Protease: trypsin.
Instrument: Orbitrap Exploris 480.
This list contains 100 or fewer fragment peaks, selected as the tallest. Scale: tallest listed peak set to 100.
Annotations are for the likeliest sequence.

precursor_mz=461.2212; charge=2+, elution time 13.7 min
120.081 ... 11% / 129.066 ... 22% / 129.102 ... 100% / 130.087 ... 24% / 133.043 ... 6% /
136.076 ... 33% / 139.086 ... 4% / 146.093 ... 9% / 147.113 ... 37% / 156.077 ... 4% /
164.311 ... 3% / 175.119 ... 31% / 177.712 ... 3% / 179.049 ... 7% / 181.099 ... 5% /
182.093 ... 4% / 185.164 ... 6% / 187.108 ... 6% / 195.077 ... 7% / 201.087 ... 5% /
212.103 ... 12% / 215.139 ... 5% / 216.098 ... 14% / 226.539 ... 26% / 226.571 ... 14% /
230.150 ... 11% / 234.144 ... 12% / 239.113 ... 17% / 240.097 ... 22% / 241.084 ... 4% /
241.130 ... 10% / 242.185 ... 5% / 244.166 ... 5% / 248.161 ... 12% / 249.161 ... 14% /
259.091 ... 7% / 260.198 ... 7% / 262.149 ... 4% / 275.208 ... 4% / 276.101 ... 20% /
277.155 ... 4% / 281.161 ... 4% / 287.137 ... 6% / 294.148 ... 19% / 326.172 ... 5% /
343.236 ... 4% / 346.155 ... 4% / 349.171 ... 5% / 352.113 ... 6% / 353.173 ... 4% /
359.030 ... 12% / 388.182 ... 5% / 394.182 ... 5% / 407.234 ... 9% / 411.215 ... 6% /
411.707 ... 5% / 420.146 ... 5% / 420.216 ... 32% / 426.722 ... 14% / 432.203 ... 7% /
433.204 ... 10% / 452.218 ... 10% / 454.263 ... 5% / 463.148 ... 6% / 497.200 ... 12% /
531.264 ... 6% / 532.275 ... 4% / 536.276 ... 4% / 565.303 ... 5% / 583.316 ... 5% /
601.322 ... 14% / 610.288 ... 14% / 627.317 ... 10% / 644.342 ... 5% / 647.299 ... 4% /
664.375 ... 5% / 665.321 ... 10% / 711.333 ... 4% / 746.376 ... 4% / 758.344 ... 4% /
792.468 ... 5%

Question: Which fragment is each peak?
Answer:
147.11,y(1)
294.15,y(2)
407.23,y(3)
536.28,y(4)
665.32,y(5)
129.10,y(1)-H2O
130.09,y(1)-NH3
230.15,y(2)-CH4SO
343.24,y(3)-CH4SO
601.32,y(5)-CH4SO
239.11,b(2)-H2O
240.10,b(2)-NH3
497.20,b(4)-H2O
610.29,b(5)-H2O
711.33,b(6)-CH4SO
452.22,prec-H2O²⁺

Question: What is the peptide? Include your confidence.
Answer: {"QQEELM[Oxidation]K": "99%"}